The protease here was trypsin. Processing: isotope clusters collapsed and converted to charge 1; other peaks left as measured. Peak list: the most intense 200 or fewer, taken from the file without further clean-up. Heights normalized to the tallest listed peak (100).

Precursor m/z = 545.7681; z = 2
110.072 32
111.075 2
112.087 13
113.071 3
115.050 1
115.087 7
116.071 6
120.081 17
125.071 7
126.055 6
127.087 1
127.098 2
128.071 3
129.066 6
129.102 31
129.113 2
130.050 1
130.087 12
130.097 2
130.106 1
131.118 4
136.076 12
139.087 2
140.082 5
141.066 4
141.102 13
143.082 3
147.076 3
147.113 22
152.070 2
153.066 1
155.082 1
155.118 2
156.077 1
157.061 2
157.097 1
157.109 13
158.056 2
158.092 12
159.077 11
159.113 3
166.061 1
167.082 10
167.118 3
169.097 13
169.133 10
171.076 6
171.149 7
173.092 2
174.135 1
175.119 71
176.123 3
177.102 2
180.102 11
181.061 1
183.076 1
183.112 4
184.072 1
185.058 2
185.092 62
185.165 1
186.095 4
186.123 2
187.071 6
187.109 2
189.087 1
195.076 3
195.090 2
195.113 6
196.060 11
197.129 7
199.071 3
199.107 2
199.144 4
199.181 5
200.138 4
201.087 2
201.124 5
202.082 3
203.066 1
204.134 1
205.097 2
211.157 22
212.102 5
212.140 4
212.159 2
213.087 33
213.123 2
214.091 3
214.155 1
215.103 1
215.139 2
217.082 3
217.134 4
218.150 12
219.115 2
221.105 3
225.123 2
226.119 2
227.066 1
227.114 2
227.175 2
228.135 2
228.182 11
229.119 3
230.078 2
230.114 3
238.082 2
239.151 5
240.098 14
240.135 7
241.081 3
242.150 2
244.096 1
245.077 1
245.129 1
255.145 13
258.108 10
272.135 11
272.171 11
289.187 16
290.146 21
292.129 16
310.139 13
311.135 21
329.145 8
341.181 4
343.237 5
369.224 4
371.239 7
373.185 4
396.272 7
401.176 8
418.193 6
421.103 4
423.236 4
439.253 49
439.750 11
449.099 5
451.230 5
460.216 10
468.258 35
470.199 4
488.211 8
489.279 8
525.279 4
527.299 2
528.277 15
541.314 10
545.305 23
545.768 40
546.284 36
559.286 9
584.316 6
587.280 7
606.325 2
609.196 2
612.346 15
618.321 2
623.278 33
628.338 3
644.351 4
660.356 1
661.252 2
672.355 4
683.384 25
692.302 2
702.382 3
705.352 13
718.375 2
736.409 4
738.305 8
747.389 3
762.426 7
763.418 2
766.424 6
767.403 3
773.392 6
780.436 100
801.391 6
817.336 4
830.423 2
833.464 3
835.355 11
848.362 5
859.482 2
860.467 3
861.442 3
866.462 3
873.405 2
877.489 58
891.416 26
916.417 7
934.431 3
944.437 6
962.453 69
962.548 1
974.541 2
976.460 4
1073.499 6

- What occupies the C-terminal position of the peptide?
  R = arginine.

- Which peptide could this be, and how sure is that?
  - RVPN[Deamidated]GFEDR: 0.99

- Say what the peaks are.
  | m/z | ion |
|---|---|
| 175.12 | y1 |
| 290.15 | y2 |
| 623.28 | y5 |
| 738.31 | y6 |
| 835.36 | y7 |
| 934.43 | y8 |
| 468.26 | b4 |
| 525.28 | b5 |
| 801.39 | b7 |
| 916.42 | b8 |
| 157.11 | y1-H2O |
| 158.09 | y1-NH3 |
| 272.14 | y2-H2O |
| 401.18 | y3-H2O |
| 239.15 | b2-NH3 |
| 451.23 | b4-NH3 |
| 226.12 | b4-NH3++ |
| 129.11 | a1 |
| 228.18 | a2 |
| 773.39 | a7 |
| 545.77 | prec++ |
| 112.09 | imm(R-NH3) |
| 120.08 | imm(F) |
| 176.12 | y1 isotope |

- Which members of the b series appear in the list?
  b4, b5, b7 and b8.

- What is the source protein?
  DNA-directed RNA polymerase subunit (LOC118275698, A0A9R0DDX0, Spodoptera frugiperda), residues 809 to 817; it is shared, with other genes numbering 2.